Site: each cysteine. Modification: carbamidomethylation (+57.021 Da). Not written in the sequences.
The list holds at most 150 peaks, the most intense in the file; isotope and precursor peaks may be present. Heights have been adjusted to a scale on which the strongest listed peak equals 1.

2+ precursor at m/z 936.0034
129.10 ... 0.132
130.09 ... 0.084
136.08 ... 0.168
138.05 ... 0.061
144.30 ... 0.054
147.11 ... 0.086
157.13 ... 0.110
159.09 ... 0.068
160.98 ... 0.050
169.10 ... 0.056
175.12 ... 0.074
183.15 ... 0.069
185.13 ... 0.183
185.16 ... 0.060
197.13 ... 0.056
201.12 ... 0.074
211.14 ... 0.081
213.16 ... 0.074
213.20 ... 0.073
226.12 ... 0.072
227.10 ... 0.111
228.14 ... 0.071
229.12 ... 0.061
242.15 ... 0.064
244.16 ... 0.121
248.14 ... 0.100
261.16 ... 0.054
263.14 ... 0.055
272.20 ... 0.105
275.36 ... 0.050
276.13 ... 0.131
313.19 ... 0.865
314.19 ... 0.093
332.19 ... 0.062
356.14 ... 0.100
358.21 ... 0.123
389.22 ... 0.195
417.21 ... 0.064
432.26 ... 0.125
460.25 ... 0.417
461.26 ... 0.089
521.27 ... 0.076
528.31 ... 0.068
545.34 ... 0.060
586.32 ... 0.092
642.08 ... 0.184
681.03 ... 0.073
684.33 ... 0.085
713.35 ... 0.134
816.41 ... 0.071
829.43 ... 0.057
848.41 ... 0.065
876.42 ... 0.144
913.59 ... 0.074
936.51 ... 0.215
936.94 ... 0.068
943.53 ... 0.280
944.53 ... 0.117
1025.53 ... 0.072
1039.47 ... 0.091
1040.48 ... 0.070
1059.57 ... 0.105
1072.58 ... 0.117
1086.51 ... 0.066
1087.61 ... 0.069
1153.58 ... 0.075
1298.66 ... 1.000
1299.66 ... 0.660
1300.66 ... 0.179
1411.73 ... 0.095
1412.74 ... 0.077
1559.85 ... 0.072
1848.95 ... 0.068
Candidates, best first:
  AIQFLPEEPFLYYLK (confidence 0.99)
Formula: C94H135N17O23; Theoretical neutral mass: 1869.9917 Da; Mass error: +0.3 ppm; Intensity explained: 64%; Cleavages seen: 9 of 14; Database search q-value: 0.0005; Source protein: Regulator of microtubule dynamics protein 2 (RMDN2, A0A8C0MBV8); Location: 465-479; Observed mass: 1869.992 Da; Order not fixed by the main ion series: A1-I2, P6-E7, F10-L11, Y12-L14
Marked peaks: 1298.66 y10, 313.19 b3, 1299.66 y10 M+1, 460.25 b4, 943.53 y7, 389.22 int(IQF), 185.13 b2, 1300.66 y10 M+2, 136.08 imm Y, 713.35 int(PEEPFL), 129.10 y1-H2O, 276.13 int(QF), 432.26 a4, 358.21 int(FLP), 1072.58 y8, 944.53 y7 M+1, 227.10 int(PE), 157.13 a2, 356.14 int(PEE), 248.14 int(QF-CO), 314.19 b3 M+1, 586.32 y4, 461.26 b4 M+1, 147.11 y1, 130.09 y1-NH3, 211.14 int(LP), 1025.53 b9, 183.15 int(LP-CO), 242.15 int(IQ), 261.16 int(FL)

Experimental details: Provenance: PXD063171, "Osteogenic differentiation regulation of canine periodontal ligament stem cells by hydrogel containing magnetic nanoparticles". The sample derives from Canis lupus lupus. Sample details: material: periodontal ligament stem cells. Cleaved with trypsin. Recorded on Q Exactive.